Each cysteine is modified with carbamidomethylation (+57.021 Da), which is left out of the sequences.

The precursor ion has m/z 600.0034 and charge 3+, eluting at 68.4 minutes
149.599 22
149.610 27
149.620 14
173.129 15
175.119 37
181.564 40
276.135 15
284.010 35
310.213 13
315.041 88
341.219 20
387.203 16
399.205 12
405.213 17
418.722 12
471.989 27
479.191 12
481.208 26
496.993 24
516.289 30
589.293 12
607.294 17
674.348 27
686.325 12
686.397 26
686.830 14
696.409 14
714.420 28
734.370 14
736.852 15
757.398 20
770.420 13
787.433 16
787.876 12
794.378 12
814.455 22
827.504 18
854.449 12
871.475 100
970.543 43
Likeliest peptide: MK(ac)LAK(ac)NLQIGDVVER (confidence 30%)
Annotated peaks: 175.119 y1 | 674.348 y6 | 770.420 b6 | 787.433 y7

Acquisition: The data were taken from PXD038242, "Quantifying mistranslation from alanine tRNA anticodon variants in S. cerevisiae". Sampled organism(s): Saccharomyces cerevisiae. Sample details: material: cells; medium: medium lacking leucine and uracil. Digest: trypsin. The mass spectrometer used was Orbitrap Eclipse, with HCD as the fragmentation method.